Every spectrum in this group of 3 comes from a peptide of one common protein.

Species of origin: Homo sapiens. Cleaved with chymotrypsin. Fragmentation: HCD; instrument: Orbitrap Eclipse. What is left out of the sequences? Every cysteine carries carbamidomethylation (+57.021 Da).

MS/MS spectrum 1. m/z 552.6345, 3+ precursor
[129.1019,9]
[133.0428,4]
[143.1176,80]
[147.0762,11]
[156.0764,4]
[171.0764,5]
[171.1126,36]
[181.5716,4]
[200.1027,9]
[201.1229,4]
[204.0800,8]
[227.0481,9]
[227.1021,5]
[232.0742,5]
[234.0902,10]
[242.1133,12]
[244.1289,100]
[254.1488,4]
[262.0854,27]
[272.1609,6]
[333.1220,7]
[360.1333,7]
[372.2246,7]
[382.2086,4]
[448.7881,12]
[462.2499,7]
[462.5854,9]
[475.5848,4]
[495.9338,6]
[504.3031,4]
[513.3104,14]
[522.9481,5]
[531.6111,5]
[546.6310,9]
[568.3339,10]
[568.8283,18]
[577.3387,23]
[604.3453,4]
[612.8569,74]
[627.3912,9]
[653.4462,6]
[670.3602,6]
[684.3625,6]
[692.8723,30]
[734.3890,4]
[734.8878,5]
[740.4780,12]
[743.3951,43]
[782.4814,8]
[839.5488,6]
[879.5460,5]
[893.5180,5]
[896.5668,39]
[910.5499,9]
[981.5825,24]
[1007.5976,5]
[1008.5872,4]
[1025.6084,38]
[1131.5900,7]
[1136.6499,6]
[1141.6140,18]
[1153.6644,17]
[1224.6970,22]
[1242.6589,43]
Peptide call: AVTCAQEGVIRVKPQ (confident, 99%)
Explained peaks: y2 at 244.1289 | a2 at 143.1176 | y11^2 at 612.8569 | y13^2 at 743.3951 | y8 at 896.5668 | y9 at 1025.6084 | b2 at 171.1126 | y12^2 at 692.8723 | int TC at 262.0854 | y10^2 at 577.3387 | y11 at 1224.6970 | y10-NH3^2 at 568.8283 | y10 at 1153.6644 | y9^2 at 513.3104 | y6 at 740.4780 | y8^2 at 448.7881 | y1 at 147.0762 | y10-H2O^2 at 568.3339 | int TC-CO at 234.0902 | y5 at 627.3912 | y12^3 iso1 at 462.5854 | precursor-H2O^3 at 546.6310 | int AQ at 200.1027 | int CA-CO at 204.0800 | y12^3 at 462.2499 | int CAQ at 360.1333 | y3 at 372.2246 | int TCA at 333.1220 | b3 at 272.1609 | y7 at 839.5488 | y12-NH3^2 at 684.3625 | y13^3 at 495.9338 | y10-NH3 at 1136.6499 | y2-NH3 at 227.1021 | y8-NH3 at 879.5460 | int CA at 232.0742 | y13-NH3^2 at 734.8878 | y9-H2O at 1007.5976 | y9-H2O^2 at 504.3031 | y9-NH3 at 1008.5872 | immonium C(cam) at 133.0428 | y13-H2O^2 at 734.3890 | y11-NH3^2 at 604.3453 | int VT at 201.1229 | b3-H2O at 254.1488

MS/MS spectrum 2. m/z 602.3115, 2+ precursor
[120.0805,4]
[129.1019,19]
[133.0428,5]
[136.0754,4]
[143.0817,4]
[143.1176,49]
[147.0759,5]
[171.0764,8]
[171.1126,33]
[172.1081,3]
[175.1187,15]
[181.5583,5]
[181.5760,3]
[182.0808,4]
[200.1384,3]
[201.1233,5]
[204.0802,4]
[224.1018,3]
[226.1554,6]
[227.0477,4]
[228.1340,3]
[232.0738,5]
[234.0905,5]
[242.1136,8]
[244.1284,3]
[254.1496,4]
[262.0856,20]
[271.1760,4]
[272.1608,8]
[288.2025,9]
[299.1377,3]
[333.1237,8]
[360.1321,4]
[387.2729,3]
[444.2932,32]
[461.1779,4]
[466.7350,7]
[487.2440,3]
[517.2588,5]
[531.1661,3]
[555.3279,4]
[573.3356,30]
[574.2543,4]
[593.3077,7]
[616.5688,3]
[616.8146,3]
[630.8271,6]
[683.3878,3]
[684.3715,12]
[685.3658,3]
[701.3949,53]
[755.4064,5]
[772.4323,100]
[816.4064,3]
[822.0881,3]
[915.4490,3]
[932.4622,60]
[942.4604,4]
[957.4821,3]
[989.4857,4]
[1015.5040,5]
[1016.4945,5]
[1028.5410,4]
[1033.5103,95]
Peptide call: AVTCAQEGVIR (confident, 99%)
Explained peaks: y7 at 772.4323 | y9 at 1033.5103 | y8 at 932.4622 | y6 at 701.3949 | a2 at 143.1176 | b2 at 171.1126 | y4 at 444.2932 | y5 at 573.3356 | int TC at 262.0856 | y1 at 175.1187 | y6-NH3 at 684.3715 | y2 at 288.2025 | int TCA at 333.1237 | b3 at 272.1608 | y8^2 at 466.7350 | precursor-H2O^2 at 593.3077 | y7-NH3 at 755.4064 | y9^2 at 517.2588 | int TC-CO at 234.0905 | immonium C(cam) at 133.0428 | int CA at 232.0738 | int VT at 201.1233 | y9-H2O at 1015.5040 | y5-H2O at 555.3279 | int CA-CO at 204.0802 | y2-NH3 at 271.1760 | int CAQ at 360.1321 | b3-H2O at 254.1496 | y6-H2O at 683.3878 | y3 at 387.2729

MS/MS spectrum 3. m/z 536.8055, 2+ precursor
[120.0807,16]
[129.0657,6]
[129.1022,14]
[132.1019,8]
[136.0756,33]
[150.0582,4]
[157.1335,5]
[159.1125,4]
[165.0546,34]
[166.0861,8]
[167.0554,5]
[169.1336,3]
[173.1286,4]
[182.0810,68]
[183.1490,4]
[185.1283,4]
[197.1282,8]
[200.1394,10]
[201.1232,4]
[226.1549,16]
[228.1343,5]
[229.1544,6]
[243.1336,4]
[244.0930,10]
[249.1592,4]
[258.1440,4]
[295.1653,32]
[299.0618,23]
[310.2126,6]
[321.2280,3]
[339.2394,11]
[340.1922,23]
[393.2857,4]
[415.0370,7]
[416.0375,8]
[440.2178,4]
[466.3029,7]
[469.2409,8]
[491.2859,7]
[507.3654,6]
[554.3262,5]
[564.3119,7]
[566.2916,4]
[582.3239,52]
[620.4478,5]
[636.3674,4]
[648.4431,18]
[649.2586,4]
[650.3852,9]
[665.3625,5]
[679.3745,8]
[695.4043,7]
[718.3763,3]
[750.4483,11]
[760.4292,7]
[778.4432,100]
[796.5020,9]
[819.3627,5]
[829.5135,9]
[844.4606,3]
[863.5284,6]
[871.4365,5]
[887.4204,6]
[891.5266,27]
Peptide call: AGDPKLPVLY (confident, 99%)
Explained peaks: b8 at 778.4432 | y1 at 182.0810 | b6 at 582.3239 | immonium Y at 136.0756 | y2 at 295.1653 | b9 at 891.5266 | b7^2 at 340.1922 | int PKLPVL at 648.4431 | int PK at 226.1549 | a8 at 750.4483 | int PKL at 339.2394 | b3 at 244.0930 | y7 at 829.5135 | b5 at 469.2409 | b7 at 679.3745 | int PV at 197.1282 | b8-H2O at 760.4292 | b6-H2O at 564.3119 | y4 at 491.2859 | a9 at 863.5284 | b2 at 129.0657 | int LPV at 310.2126 | a6 at 554.3262 | int PV-CO at 169.1336

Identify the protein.
Acyl-coenzyme A thioesterase 8 (ACOT8, O14734).

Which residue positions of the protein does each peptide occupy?
AGDPKLPVLY (87-96), AVTCAQEGVIR (299-309), AVTCAQEGVIRVKPQ (299-313).

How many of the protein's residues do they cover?
The coverage comes to 25 of 319 residues, or 8%.